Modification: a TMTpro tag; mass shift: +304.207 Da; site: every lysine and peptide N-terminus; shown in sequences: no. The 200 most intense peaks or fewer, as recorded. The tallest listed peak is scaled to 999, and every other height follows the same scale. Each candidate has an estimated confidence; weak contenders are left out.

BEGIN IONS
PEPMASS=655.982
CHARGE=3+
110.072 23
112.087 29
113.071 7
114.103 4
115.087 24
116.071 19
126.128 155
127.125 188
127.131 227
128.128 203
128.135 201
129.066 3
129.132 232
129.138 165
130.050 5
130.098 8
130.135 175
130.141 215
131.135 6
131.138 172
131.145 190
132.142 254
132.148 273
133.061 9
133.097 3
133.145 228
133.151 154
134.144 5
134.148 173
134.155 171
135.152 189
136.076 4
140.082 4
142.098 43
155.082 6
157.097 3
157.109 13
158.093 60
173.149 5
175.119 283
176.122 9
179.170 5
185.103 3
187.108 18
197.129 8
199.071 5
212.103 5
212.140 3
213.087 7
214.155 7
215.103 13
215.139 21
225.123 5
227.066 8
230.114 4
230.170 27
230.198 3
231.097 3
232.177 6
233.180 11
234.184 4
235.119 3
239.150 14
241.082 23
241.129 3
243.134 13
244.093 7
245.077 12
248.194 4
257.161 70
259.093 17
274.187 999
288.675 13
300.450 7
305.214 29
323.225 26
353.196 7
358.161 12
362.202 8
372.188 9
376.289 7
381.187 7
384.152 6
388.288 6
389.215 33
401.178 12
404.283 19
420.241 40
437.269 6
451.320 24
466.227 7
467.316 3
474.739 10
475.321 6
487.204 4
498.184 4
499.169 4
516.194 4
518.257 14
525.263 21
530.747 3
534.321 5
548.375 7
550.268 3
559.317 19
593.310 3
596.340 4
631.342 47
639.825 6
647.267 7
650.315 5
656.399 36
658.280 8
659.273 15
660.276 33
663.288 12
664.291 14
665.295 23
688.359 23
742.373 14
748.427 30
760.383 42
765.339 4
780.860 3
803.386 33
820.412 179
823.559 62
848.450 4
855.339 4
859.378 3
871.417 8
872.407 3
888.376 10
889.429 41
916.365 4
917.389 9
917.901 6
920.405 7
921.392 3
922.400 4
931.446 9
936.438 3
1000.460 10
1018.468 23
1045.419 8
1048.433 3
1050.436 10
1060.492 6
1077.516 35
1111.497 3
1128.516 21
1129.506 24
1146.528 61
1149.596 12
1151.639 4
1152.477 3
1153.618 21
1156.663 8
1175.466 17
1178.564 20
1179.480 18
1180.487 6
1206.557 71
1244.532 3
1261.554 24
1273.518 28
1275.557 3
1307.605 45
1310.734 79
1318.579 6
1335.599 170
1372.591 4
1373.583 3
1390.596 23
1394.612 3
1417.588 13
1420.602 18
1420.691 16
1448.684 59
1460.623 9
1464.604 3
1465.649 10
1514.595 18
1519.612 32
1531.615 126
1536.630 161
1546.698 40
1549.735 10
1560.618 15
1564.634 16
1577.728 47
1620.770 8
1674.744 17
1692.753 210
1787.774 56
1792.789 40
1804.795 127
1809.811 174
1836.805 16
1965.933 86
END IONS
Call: DREDQEEELEDVR - secure, 99%
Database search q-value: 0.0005; Protein: Unconventional myosin-XVIIIb (MYO18B, Q8IUG5); Protein positions: 1735-1747; Protein's organism: Homo sapiens; Measured neutral mass: 1964.924 Da
Annotation: 112.087 imm R-NH3 | 126.128 reporter | 127.125 reporter | 127.131 reporter | 128.128 reporter | 128.135 reporter | 129.132 reporter | 129.138 reporter | 130.135 reporter | 130.141 reporter | 131.135 reporter | 131.138 reporter | 131.145 reporter | 132.142 reporter | 132.148 reporter | 133.145 reporter | 133.151 reporter | 134.144 reporter | 134.148 reporter | 134.155 reporter | 135.152 reporter | 157.109 y1-H2O | 158.093 y1-NH3 | 175.119 y1 | 176.122 y1 isotope | 187.108 int(DV-CO) | 215.103 int(DV) | 215.139 int(EL-CO) | 225.123 int(EL-H2O) | 227.066 int(ED-H2O) | 231.097 int(EE-CO) | 241.082 int(EE-H2O) | 243.134 int(EL) | 244.093 int(DQ) | 245.077 int(ED) | 257.161 y2-NH3 | 259.093 int(EE) | 274.187 y2 | 288.675 b2^2 | 305.214 whole tag | 353.196 b3^2 | 358.161 int(LED) | 372.188 y3-NH3 | 389.215 y3 | 401.178 int(RED) | 420.241 b1 | 466.227 b5-NH3^2 | 474.739 b5^2 | 487.204 int(ELED) | 516.194 int(QEEE) | 518.257 y4 | 530.747 b6-NH3^2 | 559.317 b2-NH3 | 631.342 y5 | 688.359 b3-NH3 | 742.373 y6-H2O | 760.383 y6 | 765.339 y12-NH3^2 | 780.860 b10-NH3^2 | 803.386 b4-NH3 | 820.412 b4 | 871.417 y7-H2O | 872.407 y7-NH3 | 889.429 y7 | 931.446 b5-NH3 | 1000.460 y8-H2O | 1018.468 y8 | 1060.492 b6-NH3 | 1077.516 b6 | 1128.516 y9-H2O | 1129.506 y9-NH3 | 1146.528 y9 | 1178.564 a7 | 1206.557 b7 | 1244.532 y10-NH3 | 1261.554 y10 | 1307.605 a8 | 1318.579 b8-NH3 | 1335.599 b8 | 1372.591 y11-H2O | 1373.583 y11-H2O isotope | 1390.596 y11 | 1420.691 a9 | 1448.684 b9 | 1546.698 y12 | 1549.735 a10 | 1577.728 b10 | 1674.744 b11-H2O | 1692.753 b11 | 1965.933 p

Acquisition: The sample was prepared from Homo sapiens. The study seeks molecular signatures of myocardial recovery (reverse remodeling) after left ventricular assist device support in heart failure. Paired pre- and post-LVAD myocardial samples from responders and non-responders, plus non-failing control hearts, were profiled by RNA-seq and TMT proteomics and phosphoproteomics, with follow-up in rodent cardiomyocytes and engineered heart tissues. Heart tissue reduced/alkylated (TCEP, chloroacetamide), SP3 Lys-C/trypsin digestion, TiO2 then Fe-NTA phosphopeptide enrichment, TMTpro labelling, high-pH reversed-phase fractionation into 12 fractions, nanoLC C18 on Q Exactive HF-X, DDA top15 HCD. Cleavage enzyme: trypsin. Acquisition instrument: Q Exactive HF-X. Multiply charged fragments may be listed at their singly charged m/z, since the data were charge-deconvoluted.